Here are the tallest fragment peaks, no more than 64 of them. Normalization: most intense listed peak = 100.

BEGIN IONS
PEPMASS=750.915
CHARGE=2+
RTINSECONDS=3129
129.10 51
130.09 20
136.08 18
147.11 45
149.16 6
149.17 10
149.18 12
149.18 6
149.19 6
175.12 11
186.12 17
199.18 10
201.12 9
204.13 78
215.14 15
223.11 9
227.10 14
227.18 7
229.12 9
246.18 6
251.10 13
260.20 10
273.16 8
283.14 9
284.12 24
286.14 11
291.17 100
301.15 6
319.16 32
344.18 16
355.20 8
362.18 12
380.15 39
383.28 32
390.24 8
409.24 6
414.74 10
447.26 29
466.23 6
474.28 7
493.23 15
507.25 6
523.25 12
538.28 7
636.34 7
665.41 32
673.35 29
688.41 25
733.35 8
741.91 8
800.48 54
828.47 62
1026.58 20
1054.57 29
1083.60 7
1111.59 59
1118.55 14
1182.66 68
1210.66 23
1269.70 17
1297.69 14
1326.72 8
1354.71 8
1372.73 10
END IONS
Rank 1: ILRPANYPEGVSGK
Assignment confidence: 99%
PTMs: none
Monoisotopic mass: 1499.8096 Da
Backbone bonds with an ion: 9 of 13
Protein match: Putative metallophosphoesterase (HMPREF0397_1878, D5RF93)
Protein positions: 83-96
Species: Fusobacterium nucleatum
Precursor neutral mass: 1499.815 Da
Order not fixed by the main ion series: P4-N6, P8-E9
Annotation: 291.17 [y3+], 204.13 [y2+], 1182.66 [a11+], 828.47 [b7+], 1111.59 [b10+], 800.48 [a7+], 129.10 [y1-H2O+], 147.11 [y1+], 665.41 [b6+], 383.28 [b3+], 673.35 [y7+], 447.26 [y5+], 1054.57 [b9+], 284.12 [int. PEG], 1210.66 [b11+], 130.09 [y1-NH3+], 1026.58 [a9+], 136.08 [immonium Y], 1269.70 [a12+], 186.12 [y2-H2O+], 227.10 [int. PE], 1118.55 [y11+], 1297.69 [b12+], 286.14 [int. EGV], 414.74 [b7++], 199.18 [a2+], 283.14 [int. PAN], 1354.71 [b13+], 273.16 [y3-H2O+], 390.24 [y4+], 741.91 [precursor-H2O++], 1326.72 [a13+], 227.18 [b2+], 1083.60 [a10+], 301.15 [int. GVSG]

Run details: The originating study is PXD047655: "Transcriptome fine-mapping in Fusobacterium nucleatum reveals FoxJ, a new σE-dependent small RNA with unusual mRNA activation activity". Organism: Fusobacterium nucleatum subsp. nucleatum ATCC 23726. The sample: strain: ATCC 23726; material: cells; genome: NZ_CP028109.1. Proteolytic enzyme: trypsin. Data were collected with HCD fragmentation on Orbitrap Fusion.